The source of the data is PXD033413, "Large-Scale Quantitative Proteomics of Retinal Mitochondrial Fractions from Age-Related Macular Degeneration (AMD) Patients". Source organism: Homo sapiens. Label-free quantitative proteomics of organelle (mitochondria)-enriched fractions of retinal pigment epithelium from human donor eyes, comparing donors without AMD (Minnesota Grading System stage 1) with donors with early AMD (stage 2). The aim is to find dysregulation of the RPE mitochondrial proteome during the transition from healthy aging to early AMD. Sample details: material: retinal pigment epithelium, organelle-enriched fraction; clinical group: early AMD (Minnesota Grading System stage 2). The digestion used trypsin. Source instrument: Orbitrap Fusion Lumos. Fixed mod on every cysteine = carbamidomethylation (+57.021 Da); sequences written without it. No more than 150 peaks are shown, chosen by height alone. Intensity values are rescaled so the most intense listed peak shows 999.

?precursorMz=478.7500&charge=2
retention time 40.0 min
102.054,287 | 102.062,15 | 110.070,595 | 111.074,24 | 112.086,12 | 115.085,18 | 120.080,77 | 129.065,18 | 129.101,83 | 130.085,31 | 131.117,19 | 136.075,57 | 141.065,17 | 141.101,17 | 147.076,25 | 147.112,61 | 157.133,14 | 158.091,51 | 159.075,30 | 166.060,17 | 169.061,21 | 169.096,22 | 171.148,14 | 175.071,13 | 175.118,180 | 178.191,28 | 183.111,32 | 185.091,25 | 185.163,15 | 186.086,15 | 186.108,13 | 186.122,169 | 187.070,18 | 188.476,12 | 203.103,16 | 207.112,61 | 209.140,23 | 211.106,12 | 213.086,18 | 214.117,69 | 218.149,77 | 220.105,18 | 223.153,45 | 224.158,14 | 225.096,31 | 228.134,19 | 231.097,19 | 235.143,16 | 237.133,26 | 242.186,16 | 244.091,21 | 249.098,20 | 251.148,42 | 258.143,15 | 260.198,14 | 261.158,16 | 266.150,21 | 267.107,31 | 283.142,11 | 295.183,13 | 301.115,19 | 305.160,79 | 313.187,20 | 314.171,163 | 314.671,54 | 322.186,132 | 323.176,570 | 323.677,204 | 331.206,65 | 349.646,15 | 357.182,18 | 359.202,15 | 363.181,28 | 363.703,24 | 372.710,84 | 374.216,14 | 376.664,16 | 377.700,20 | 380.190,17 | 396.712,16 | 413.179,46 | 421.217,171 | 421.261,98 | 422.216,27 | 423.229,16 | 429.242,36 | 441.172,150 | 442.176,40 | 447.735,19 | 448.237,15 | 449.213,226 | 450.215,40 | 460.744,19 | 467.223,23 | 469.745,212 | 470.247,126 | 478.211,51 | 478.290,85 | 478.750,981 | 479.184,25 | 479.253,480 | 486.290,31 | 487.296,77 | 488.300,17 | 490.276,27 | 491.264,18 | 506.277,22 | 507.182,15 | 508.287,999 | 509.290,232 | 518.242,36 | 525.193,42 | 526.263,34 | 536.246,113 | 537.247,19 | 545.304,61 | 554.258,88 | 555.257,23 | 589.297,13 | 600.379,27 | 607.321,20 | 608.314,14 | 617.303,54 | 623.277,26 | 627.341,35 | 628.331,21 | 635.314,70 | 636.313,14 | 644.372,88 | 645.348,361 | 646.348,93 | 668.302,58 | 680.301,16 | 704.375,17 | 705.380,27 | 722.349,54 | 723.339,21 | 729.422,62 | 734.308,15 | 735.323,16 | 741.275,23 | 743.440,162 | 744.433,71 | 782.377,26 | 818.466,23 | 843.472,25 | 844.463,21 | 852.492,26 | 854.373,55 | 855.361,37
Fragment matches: y1 +R 175.118, y2 +F 322.186, y4 +SV 508.287, y5 +H 645.348, y5^2+ 323.176, y6^2+ +V 372.710, b2 +(pyro)-QT 213.086, b4 +VH 449.213, b5 +S 536.246, b6 +V 635.314, b7 +F 782.377, y1-17 158.091, y2-17 305.160, y4-18 490.276, y4-17 491.264, y5-18^2+ 314.171, y6-18^2+ 363.703, b6-18 617.303, a2 185.091, a4 421.217, a6 607.321, precursor-18^2+ 469.745, precursor^2+ 478.750, int(VH-28) 209.140, int(HS) 225.096, int(VH) 237.133, H immonium 110.070, R-17 immonium 112.086, F immonium 120.080, H immonium M+1 111.074, y5-18^2+ M+1 314.671, y5^2+ M+1 323.677, a4 M+1 422.216, b4 M+1 450.215, precursor-18^2+ M+1 470.247, precursor^2+ M+1 479.253, y4 M+1 509.290, b5 M+1 537.247, b6 M+1 636.313, y5 M+1 646.348
Suggested sequence: (pyro)-QTVHSVFR
Match confidence: confident
Precursor mass error: -2.2 ppm
Matched intensity: 63%
Bond coverage: 6 of 7
Protein match: ATP-binding cassette sub-family D member 3 (ABCD3, P28288)
Position in protein: 290-297
Order taken from the database: Q1-T2